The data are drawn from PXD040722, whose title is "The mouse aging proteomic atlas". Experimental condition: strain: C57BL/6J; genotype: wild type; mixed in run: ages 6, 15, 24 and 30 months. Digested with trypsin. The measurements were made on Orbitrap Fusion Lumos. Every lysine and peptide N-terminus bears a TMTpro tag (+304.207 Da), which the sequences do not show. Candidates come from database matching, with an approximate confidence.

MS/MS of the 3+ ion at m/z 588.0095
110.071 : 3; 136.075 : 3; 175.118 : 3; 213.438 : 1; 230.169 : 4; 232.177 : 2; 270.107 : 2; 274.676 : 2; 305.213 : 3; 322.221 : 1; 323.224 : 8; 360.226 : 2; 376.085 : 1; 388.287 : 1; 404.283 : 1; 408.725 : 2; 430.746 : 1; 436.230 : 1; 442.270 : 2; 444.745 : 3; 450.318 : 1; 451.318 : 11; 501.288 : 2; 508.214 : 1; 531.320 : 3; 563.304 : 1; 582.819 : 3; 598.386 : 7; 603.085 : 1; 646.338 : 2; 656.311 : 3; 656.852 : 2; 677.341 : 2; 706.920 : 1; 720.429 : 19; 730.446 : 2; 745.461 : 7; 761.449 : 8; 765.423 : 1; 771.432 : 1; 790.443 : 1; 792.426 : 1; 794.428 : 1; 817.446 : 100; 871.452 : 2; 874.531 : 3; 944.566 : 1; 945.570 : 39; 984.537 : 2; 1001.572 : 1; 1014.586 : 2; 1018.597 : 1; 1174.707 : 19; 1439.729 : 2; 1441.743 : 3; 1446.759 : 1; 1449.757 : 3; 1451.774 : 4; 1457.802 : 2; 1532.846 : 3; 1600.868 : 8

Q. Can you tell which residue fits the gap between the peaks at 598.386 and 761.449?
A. Subtraction gives 163.063, which matches the residue mass of tyrosine (Y) (163.063).

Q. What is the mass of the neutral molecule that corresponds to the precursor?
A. M = (m/z − 1.00728) × 3 = 1761.007 Da.

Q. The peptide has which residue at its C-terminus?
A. Lysine (K)

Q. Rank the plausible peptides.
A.
* SRPGN(+0.98)ALYFK (95%)

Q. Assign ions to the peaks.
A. {"y1": 451.32, "y2": 598.39, "y3": 761.45, "y4": 874.53, "y5": 945.57, "b2++": 274.68, "b5": 817.45, "b6++": 444.75, "b7": 1001.57, "b7++": 501.29, "b8++": 582.82, "b2-NH3": 531.32, "b6-NH3": 871.45, "b6-NH3++": 436.23, "b7-NH3": 984.54, "int PGN(+0.98)": 270.11, "imm Y": 136.08, "whole tag": 305.21}

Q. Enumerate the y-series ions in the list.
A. y1, y2, y3, y4 and y5.

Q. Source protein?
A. Delta-sarcoglycan (Sgcd, P82347), residues 95 to 104.

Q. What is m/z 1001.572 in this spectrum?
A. Peak at m/z 1001.572, assigned b7: the first 7 residues (SRPGNAL), charge 1+.